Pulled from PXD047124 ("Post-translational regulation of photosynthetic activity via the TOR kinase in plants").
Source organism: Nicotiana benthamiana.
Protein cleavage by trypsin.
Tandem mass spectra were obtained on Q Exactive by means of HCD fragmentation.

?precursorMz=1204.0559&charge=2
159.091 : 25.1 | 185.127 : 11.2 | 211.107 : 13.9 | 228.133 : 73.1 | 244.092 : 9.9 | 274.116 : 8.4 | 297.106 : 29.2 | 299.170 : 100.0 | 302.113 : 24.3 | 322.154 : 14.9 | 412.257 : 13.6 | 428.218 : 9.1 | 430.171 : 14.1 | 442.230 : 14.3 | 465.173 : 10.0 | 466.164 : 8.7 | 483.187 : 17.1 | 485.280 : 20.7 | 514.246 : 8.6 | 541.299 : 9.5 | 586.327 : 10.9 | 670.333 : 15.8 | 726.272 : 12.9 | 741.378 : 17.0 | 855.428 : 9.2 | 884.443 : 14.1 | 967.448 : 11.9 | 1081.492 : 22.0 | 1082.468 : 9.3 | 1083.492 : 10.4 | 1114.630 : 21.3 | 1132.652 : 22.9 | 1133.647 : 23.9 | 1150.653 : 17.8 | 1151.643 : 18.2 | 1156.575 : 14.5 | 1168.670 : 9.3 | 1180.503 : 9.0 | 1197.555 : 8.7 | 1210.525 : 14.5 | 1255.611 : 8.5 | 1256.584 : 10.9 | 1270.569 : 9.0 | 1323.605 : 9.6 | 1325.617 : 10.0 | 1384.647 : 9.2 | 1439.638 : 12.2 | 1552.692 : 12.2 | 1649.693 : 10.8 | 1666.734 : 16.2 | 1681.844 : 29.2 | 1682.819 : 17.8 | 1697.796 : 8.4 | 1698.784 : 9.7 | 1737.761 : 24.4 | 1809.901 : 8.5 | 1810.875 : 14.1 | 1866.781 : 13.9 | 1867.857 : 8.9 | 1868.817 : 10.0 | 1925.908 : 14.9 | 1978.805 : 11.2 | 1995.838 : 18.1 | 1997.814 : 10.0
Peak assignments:
  299.170 b3
  228.133 b2
  297.106 y2
  1681.844 b15
  159.091 imm. W
  1737.761 y14
  302.113 DW internal
  1081.492 y8
  1995.838 y16
  483.187 y3
  741.378 b7
  1666.734 y13
  670.333 b6
  1210.525 y9
  442.230 QALE internal
  430.171 QDW internal
  1866.781 y15
  211.107 b2-NH3
  412.257 b4
  726.272 y5
  1552.692 y12
  967.448 y7
  185.127 AL internal
  1978.805 y16-NH3
  1649.693 y13-NH3
  465.173 y3-H2O
  244.092 EN internal
  1323.605 y10
  541.299 b5
  855.428 b8
  1197.555 b11
  1809.901 b16
  274.116 DW-CO internal
Candidates:
1) VQALEEANNDLENKIQDWYD | almost certain, 99%
Chemical formula: C104H155N27O39
Explained intensity: 62%
Bond coverage: 15 of 19
Protein match: Keratin, type I cytoskeletal 9 (KRT9, P35527)
Position in protein: 171-190
Precursor neutral mass: 2406.097 Da
Order not shown by the fragments: V1-Q2, N9-D10, K14-I15, Y19-D20